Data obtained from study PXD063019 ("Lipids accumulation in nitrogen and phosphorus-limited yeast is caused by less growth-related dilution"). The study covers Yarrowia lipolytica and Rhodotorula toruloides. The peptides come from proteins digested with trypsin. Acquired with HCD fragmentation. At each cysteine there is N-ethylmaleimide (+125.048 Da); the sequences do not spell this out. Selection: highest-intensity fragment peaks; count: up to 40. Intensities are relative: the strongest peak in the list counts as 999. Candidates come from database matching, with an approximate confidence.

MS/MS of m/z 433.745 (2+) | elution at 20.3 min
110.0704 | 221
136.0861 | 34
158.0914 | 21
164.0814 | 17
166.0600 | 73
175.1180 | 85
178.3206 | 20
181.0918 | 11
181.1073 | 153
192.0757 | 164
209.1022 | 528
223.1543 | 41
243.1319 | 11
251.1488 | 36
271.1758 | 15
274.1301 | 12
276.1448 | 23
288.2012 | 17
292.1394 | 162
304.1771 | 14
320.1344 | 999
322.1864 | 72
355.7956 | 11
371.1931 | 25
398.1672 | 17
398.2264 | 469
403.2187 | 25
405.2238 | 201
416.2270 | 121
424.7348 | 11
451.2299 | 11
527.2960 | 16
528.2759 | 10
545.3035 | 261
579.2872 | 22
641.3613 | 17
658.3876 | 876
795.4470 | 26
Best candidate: AHLEQIR
Estimated probability: 99%
Modified residues: none | Calculated mass: 865.4770 Da | Intensity explained: 61% | Bond coverage: 6 of 6 | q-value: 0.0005 | Specificity: one end was not made by the enzyme
Ion assignments:
* 110.0704 = immonium H
* 158.0914 = y1-NH3
* 175.1180 = y1
* 181.1073 = a2
* 209.1022 = b2
* 223.1543 = internal-HL-CO
* 243.1319 = internal-LE
* 251.1488 = internal-HL
* 271.1758 = y2-NH3
* 288.2012 = y2
* 304.1771 = b3-H2O
* 322.1864 = b3
* 371.1931 = internal-LEQ
* 398.2264 = y6(2+)
* 424.7348 = parent-H2O(2+)
* 451.2299 = b4
* 527.2960 = y4-H2O
* 528.2759 = y4-NH3
* 545.3035 = y4
* 579.2872 = b5
* 641.3613 = y5-NH3
* 658.3876 = y5
* 795.4470 = y6